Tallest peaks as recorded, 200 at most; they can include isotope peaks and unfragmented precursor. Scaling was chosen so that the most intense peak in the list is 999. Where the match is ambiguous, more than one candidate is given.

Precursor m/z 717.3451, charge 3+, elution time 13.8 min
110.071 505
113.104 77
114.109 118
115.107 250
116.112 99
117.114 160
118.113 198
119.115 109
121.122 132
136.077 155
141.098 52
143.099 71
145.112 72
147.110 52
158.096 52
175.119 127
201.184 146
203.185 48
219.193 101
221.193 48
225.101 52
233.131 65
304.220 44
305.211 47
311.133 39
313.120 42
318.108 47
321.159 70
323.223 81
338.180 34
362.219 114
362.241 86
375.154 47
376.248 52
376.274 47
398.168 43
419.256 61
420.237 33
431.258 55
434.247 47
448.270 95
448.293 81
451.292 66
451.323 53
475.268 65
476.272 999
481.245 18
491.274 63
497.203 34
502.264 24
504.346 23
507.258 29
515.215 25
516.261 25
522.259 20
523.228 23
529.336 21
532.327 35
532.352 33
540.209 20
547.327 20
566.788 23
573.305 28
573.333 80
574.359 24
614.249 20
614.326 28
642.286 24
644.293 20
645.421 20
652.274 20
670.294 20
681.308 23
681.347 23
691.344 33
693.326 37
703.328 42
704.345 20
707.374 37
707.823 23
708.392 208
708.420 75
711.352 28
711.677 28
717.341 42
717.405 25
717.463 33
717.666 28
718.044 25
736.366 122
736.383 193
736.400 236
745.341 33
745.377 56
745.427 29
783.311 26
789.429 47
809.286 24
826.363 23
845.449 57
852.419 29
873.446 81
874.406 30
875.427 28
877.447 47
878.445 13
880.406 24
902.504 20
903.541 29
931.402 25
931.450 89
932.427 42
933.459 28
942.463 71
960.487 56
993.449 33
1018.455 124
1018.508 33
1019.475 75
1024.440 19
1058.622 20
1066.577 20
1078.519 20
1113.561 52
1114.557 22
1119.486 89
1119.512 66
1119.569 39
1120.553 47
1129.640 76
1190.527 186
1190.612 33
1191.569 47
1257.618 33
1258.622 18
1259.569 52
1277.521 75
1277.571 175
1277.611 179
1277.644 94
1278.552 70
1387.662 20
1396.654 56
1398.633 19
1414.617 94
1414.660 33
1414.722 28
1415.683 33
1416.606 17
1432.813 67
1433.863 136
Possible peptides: {"(itraq8)-GNPYHSATSGEMYIYR": "99%"}
Elemental formula: C88[13C]7H140N25[15N]O29S; Monoisotopic mass: 2149.0205 Da; Explained intensity: 48%; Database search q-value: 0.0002; Organism: Arachis hypogaea; Precursor neutral mass: 2149.013 Da; Residues whose order the peaks leave open: Y13-I14
Annotated peaks:
m/z 110.071: imm(H)
m/z 113.104: tag reporter
m/z 114.109: tag reporter
m/z 115.107: tag reporter
m/z 116.112: tag reporter
m/z 117.114: tag reporter
m/z 118.113: tag reporter
m/z 119.115: tag reporter
m/z 121.122: tag reporter
m/z 136.077: imm(Y)
m/z 175.119: y1+
m/z 305.211: intact tag
m/z 321.159: y2-NH3+
m/z 338.180: y2+
m/z 362.241: b1+
m/z 434.247: y3-NH3+
m/z 476.272: b2+
m/z 507.258: b7-H2O++
m/z 516.261: b7++
m/z 566.788: b8++
m/z 573.333: b3+
m/z 614.326: y4+
m/z 703.328: b11++
m/z 707.823: y12++
m/z 711.352: p-H2O+++
m/z 711.677: p-NH3+++
m/z 736.400: b4+
m/z 745.377: y5+
m/z 873.446: b5+
m/z 874.406: y6+
m/z 931.450: y7+
m/z 942.463: b6-H2O+
m/z 960.487: b6+
m/z 1018.455: y8+
m/z 1119.512: y9+
m/z 1190.527: y10+
m/z 1259.569: y11-H2O+
m/z 1277.571: y11+
m/z 1387.662: b11-H2O+
m/z 1396.654: y12-H2O+
m/z 1414.660: y12+

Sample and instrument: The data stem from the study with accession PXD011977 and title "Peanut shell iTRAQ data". Species of origin: Arachis hypogaea. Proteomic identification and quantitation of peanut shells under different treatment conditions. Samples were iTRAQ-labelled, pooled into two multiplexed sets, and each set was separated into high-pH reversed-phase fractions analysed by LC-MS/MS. Sample conditions: run type: fraction series; material: shell; extract: high-pH reversed-phase peptide fraction; itraq channels: mixed treatment conditions. For digestion, trypsin was used. Analysis was carried out on TripleTOF 5600.